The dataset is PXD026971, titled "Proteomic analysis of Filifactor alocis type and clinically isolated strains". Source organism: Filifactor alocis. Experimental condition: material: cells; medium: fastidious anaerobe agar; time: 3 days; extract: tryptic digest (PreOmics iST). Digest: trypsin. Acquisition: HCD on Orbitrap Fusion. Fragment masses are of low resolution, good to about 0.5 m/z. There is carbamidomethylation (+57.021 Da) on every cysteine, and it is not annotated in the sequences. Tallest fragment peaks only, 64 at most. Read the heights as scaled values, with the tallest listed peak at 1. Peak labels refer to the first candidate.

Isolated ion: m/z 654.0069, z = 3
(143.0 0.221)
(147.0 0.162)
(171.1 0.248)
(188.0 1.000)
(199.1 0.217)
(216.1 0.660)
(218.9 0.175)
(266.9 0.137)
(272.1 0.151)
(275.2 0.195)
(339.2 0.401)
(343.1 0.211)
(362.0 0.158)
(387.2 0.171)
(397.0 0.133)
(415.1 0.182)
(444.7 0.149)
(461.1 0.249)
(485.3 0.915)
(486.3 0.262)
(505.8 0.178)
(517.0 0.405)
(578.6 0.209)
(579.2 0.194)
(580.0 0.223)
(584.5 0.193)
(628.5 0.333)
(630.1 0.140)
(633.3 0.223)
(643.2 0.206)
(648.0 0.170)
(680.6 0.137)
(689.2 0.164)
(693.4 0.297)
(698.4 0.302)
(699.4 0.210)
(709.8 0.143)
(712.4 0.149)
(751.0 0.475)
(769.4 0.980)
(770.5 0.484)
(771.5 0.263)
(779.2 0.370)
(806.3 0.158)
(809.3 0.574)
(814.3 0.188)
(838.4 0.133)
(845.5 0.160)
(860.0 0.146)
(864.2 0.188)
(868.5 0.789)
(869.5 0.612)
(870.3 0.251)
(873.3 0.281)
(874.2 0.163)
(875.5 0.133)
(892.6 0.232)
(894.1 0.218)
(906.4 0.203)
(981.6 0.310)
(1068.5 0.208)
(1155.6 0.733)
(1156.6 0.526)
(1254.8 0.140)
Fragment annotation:
| m/z | ion |
|---|---|
| 147.0 | y1 +K |
| 275.2 | y2 +K |
| 485.3 | y4 +PI |
| 698.4 | y6 +NV |
| 769.4 | y7 +A |
| 868.5 | y8 +V |
| 981.6 | y9 +L |
| 1068.5 | y10 +S |
| 1155.6 | y11 +S |
| 578.6 | y11(2+) |
| 1254.8 | y12 +V |
| 693.4 | y13(2+) +M |
| 751.0 | y14(2+) +D |
| 873.3 | y16(2+) +ED |
| 216.1 | b2 +NT |
| 199.1 | b2-17 |
| 188.0 | a2 |
| 689.2 | b6-17 or b13(2+) |
| 648.0 | parent-18(3+) |
| 486.3 | y4 M+1 |
| 770.5 | y7 M+1 |
| 1156.6 | y11 M+1 |
Hits: {"NTEDDMVSSLVANVPIKK": 0.99}
Modifications: none
Elemental formula: C83H142N22O30S
Precursor error: +0.3 ppm
Share of listed intensity explained: 50%
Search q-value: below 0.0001
Species: Filifactor alocis
Order taken from the database: N1-T2, E3-D4, N13-V14, P15-I16